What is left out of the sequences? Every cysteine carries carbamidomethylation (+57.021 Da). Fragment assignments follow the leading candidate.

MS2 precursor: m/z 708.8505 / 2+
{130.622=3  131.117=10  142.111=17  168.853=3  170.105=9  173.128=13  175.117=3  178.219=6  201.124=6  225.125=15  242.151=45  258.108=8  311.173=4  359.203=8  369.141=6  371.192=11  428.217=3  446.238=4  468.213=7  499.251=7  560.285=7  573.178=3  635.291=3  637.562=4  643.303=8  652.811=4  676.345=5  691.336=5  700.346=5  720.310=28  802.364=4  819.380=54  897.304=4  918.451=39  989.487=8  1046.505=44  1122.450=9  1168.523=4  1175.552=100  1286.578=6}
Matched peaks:
175.117 y1
359.203 y3
446.238 y4
560.285 y5
720.310 y6
819.380 y7
918.451 y8
989.487 y9
1046.505 y10
1175.552 y11
242.151 b2
371.192 b3
428.217 b4
499.251 b5
802.364 y7-17
1286.578 y12-17
643.303 y12-18^2
225.125 b2-17
700.346 precursor-17^2
258.108 internal QE
Call: LQEGAVVCNSPSR, probability 99%
Matched intensity: 77%; Observed mass: 1415.686 Da; Order not fixed by the main ion series: L1-Q2, P11-S12

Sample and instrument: Digestion was done with trypsin. MS2 spectra: HCD, acquired on Orbitrap Fusion Lumos.